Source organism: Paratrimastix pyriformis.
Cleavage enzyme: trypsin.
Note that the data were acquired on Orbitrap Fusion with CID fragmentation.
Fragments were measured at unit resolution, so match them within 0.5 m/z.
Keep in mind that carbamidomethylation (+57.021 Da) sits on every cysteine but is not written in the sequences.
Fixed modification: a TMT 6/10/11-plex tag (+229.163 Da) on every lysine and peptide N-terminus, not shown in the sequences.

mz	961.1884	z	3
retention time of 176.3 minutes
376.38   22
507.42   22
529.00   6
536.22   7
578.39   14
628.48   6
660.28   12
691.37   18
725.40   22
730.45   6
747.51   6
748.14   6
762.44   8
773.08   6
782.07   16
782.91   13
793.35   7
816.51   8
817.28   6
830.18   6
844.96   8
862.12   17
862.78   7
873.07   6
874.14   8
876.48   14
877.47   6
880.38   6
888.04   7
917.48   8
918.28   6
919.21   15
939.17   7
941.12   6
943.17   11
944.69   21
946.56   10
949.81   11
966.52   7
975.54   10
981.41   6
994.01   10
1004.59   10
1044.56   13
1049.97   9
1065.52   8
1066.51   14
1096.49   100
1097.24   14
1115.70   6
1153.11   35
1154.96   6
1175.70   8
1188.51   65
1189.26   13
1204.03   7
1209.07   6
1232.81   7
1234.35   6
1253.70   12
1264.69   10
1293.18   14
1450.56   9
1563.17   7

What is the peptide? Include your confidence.
1. AFQAFDGVQQQLCLAVNALAMK | 99%

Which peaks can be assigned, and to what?
y_1+ at 376.38; y_2+ at 507.42; y_3+ at 578.39; y_10++ at 660.28; y_4+ at 691.37; b_11++ at 725.40; y_5+ at 762.44; b_12++ at 782.07; y_13++ at 844.96; b_13++ at 862.12; y_6+ at 876.48; y_6+ iso1 at 877.47; b_7+ at 966.52; y_7+ at 975.54; y_17++ at 1044.56; b_8+ at 1065.52; b_18++ at 1096.49; b_9-H2O+ at 1175.70; b_20++ at 1188.51; b_21++ at 1253.70

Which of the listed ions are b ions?
b7, b8, b11, b12, b13, b18, b20 and b21.